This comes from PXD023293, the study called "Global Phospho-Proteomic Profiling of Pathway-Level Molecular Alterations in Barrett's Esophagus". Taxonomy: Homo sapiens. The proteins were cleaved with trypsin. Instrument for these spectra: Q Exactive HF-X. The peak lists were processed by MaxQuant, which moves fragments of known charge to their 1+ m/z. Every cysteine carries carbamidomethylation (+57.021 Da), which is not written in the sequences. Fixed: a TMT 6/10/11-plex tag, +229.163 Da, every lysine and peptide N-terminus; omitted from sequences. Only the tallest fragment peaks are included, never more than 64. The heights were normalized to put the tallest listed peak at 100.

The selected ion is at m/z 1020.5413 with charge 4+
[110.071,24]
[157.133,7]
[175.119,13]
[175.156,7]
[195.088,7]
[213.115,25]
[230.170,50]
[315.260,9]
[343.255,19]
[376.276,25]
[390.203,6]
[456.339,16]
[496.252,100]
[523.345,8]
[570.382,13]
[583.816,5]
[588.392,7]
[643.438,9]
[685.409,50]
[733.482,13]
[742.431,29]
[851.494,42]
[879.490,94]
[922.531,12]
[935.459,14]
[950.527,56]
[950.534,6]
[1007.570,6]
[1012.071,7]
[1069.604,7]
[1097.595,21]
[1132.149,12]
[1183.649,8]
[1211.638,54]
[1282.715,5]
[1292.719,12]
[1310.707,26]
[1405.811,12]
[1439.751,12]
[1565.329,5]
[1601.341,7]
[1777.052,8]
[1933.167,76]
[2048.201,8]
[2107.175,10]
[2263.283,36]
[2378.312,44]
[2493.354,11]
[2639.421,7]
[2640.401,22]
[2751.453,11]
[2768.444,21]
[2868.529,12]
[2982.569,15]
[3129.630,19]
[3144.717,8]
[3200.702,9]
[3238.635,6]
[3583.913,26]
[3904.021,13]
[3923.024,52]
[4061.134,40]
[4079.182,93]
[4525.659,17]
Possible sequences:
1) ILNN(deam)GHAFNVEFDDSQDKAVLKGGPLDGTYR (confidence 99%)
Calculated monoisotopic mass: 4078.1368 Da
Intensity explained: 71%
Protein: Carbonic anhydrase 2 (CA2, P00918)
Location: 59-89
Neutral mass: 4078.136 Da
Stretches of unproven order: S15-Q16, K18-V20, G23-D27, G28-Y30
Annotation: y1 175.119 | y4 496.252 | y9 935.459 | y10 1292.719 | y11 1405.811 | y14 1933.167 | y15 2048.201 | y17 2263.283 | y17^2+ 1132.149 | y18 2378.312 | y19 2493.354 | y20 2640.401 | y22 2868.529 | y23 2982.569 | y24 3129.630 | y24^2+ 1565.329 | b1 343.255 | b2 456.339 | b3 570.382 | b4 685.409 | b5 742.431 | b6 879.490 | b7 950.527 | b8 1097.595 | b9 1211.638 | b10 1310.707 | b11 1439.751 | b22 3144.717 | b27 3583.913 | y21-H2O 2751.453 | a1 315.260 | a6 851.494 | a7 922.531 | a8 1069.604 | a9 1183.649 | a10 1282.715 | int GH 195.088 | imm. H 110.071 | whole tag 230.170